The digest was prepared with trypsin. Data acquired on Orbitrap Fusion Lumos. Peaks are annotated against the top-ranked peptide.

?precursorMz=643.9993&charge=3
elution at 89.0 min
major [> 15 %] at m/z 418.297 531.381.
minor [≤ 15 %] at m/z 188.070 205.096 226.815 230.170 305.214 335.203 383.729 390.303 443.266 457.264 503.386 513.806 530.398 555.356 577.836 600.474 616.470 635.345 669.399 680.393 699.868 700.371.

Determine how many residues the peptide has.
Peptide length = 13 residues.

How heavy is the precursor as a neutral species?
First m/z − 1.00728, then × 3: 1928.976 Da.

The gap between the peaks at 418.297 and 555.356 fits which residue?
Gap of 137.059 observed, consistent with residue mass 137.059 for histidine (H).

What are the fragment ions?
y1 at 205.096, whole tag at 305.214, b3^2 at 335.203, b4^2 at 383.729, a1 at 390.303, b1 at 418.297, b5^2 at 457.264, b6^2 at 513.806, b2 at 555.356, b7^2 at 577.836, b8^2 at 635.345, b3 at 669.399, b9^2 at 699.868, b9^2 iso1 at 700.371

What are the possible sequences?
[TMTpro]-LHNPFLQDEMPVW
Match probability: 0.99

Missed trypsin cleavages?
No, none.

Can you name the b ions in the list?
b1, b2, b3, b4, b5, b6, b7, b8 and b9.